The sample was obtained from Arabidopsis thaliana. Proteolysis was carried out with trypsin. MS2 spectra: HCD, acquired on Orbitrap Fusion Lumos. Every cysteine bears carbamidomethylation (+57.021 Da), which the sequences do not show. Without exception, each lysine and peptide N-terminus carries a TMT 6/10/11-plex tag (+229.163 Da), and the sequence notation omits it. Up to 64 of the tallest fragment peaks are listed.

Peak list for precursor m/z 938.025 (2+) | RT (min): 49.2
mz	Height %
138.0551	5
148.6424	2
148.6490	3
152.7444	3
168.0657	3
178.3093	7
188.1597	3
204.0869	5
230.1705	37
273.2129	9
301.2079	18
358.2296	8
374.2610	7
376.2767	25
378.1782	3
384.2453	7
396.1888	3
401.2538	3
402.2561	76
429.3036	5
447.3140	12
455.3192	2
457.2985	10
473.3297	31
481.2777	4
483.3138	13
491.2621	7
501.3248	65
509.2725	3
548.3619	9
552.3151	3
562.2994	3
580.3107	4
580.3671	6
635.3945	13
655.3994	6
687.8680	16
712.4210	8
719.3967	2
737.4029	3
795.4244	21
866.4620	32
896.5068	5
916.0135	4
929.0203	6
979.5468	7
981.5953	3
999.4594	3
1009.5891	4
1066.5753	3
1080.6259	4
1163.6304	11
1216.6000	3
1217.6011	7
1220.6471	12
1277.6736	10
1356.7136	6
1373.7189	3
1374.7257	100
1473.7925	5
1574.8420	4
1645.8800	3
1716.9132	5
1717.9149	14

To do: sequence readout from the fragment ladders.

In neutral form, the 2+ precursor at m/z 938.025 has a mass of 1874.035 Da.

The y series is read from the C-terminus and starts from water plus a proton (19.018):
y1 376.2767: +357.2589 = K(+229.16)
y2 447.3140: +71.0373 = A
y3 548.3619: +101.0479 = T
y4 635.3945: +87.0326 = S
y5 795.4244: +160.0299 = C(+57.02)
y6 866.4620: +71.0376 = A
y7 979.5468: +113.0848 = L/I
y8 1066.5753: +87.0285 = S
y9 1163.6304: +97.0551 = P
y10 1220.6471: +57.0167 = G
y11 1277.6736: +57.0265 = G
y12 1374.7257: +97.0521 = P
y13 1473.7925: +99.0668 = V
y14 1574.8420: +101.0495 = T
MH+ minus the last y ion: 300.20 = A with the terminal +229.16

b series read N-terminus first; origin at a proton (1.007):
b1 301.2079: +300.2006 = A with the terminal +229.16
b2 402.2561: +101.0482 = T
b3 501.3248: +99.0687 = V
b5 655.3994: +154.0746 = a mass that would fit G + P
b6 712.4210: +57.0216 = G
b8 896.5068: +184.0858 = a mass that would fit P + S
b9 1009.5891: +113.0823 = L/I
b10 1080.6259: +71.0368 = A

The spectrum matches ATVPGGPSIACSTAK, whose calculated mass is 1874.034 Da. The ladders do not distinguish L from I.

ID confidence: 99%
Annotated peaks:
230.1705  whole tag
273.2129  a1
301.2079  b1
374.2610  a2
376.2767  y1
384.2453  b2-H2O
396.1888  int(PGGPS)
402.2561  b2
429.3036  y2-H2O
447.3140  y2
473.3297  a3
483.3138  b3-H2O
501.3248  b3
509.2725  int(PGGPSI)
548.3619  y3
580.3671  b4-H2O
635.3945  y4
655.3994  b5
687.8680  y12++
712.4210  b6
737.4029  y13++
795.4244  y5
866.4620  y6
896.5068  b8
929.0203  precursor-H2O++
979.5468  y7
981.5953  a9
1009.5891  b9
1066.5753  y8
1080.6259  b10
1163.6304  y9
1220.6471  y10
1277.6736  y11
1356.7136  y12-H2O
1374.7257  y12
1473.7925  y13
1574.8420  y14